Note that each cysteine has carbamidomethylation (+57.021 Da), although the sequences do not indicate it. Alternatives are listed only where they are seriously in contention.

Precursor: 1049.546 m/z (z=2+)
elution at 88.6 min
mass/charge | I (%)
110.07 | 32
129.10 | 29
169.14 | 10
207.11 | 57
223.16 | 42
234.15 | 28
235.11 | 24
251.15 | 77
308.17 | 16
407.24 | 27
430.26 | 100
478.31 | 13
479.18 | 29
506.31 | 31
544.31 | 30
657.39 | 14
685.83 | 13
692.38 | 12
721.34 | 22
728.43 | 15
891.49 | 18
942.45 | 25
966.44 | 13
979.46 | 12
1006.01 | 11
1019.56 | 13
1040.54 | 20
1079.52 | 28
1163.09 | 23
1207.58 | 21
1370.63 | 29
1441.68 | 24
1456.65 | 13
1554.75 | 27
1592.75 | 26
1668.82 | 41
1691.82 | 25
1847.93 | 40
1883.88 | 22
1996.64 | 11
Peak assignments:
m/z 234.15: y2 +SK
m/z 430.26: y4 +PV
m/z 544.31: y5 +N
m/z 657.39: y6 +L
m/z 728.43: y7 +A
m/z 891.49: y8 +Y
m/z 1019.56: y9 +Q
m/z 1592.75: y14
m/z 1691.82: y15 +V
m/z 1847.93: y17 +GV
m/z 251.15: b2 +HL
m/z 308.17: b3 +G
m/z 407.24: b4 +V
m/z 506.31: b5 +V
m/z 692.38: b7 +GE
m/z 966.44: b9 +CN
m/z 1079.52: b10 +I
m/z 1207.58: b11 +Q
m/z 1370.63: b12 +Y
m/z 685.83: b12 2+
m/z 1441.68: b13 +A
m/z 721.34: b13 2+
m/z 1554.75: b14 +L
m/z 1668.82: b15 +N
m/z 129.10: y1-H2O
m/z 223.16: a2
m/z 478.31: a5
m/z 1040.54: precursor-H2O 2+
m/z 110.07: Imm-H
Likeliest peptide: HLGVVGECNIQYALNPVSK - confident
Modified residues: only the fixed ones; Chemical formula: C92H148N26O28S; Theoretical neutral mass: 2097.0677 Da; Intensity explained: 78%; Backbone bonds with an ion: 13 of 18

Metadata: The digest was prepared with trypsin. The fragments were produced by HCD.